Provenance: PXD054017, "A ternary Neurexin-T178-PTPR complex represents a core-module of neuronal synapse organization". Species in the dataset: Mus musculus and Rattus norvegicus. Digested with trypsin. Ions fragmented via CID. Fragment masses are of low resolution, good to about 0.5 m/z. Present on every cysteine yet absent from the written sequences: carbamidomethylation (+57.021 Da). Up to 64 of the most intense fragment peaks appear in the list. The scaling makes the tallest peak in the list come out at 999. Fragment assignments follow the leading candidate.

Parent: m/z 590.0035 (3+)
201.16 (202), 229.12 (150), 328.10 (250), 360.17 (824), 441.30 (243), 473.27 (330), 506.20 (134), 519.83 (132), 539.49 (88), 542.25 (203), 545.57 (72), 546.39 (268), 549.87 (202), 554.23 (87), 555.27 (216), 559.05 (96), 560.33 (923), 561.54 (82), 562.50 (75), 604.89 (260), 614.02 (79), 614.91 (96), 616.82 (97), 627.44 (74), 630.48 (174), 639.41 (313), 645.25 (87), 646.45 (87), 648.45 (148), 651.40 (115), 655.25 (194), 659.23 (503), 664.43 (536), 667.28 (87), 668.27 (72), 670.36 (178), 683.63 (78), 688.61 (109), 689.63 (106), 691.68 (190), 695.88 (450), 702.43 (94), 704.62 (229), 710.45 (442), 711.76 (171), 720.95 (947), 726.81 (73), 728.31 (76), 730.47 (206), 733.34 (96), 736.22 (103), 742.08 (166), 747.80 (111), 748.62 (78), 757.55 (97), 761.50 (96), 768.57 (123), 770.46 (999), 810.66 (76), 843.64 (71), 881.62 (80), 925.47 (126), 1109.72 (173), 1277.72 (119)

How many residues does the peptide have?
Residue count: 17.

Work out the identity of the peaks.
770.46 is y15 2+, 720.95 is y14 2+, 560.33 is y5, 360.17 is y3, 664.43 is y13 2+, 659.23 is y6, 695.88 is b14-H2O 2+, 473.27 is y4, 639.41 is b13-H2O 2+, 546.39 is b11-H2O 2+, 604.89 is b12 2+ or y12-H2O 2+, 328.10 is b3, 441.30 is b4, 555.27 is b11 2+, 730.47 is y7, 542.25 is b5 or y5-H2O, 201.16 is a2, 549.87 is y11 2+, 670.36 is b6, 1109.72 is b11, 229.12 is b2, 648.45 is b13 2+, 506.20 is y10 2+, 519.83 is b10 2+, 925.47 is b9, 1277.72 is b13-H2O, 733.34 is b15 2+, 761.50 is y15-H2O 2+, 614.02 is y12 2+, 843.64 is y8

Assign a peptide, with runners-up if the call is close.
DIVLTQSPALAVSLGQR (almost certain)

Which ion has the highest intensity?
The ion at m/z 770.46 is y15 2+, corresponding to the last 15 residues (VLTQSPALAVSLGQR), charge 2+.

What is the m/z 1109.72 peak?
That peak, m/z 1109.72, is b11: the first 11 residues (DIVLTQSPALA), charge 1+.

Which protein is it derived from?
RCG64259 (rCG_64259, A6KMY7, Rattus norvegicus), residues 21 to 37; number of other genes with the same peptide: 4.

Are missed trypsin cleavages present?
Zero missed sites.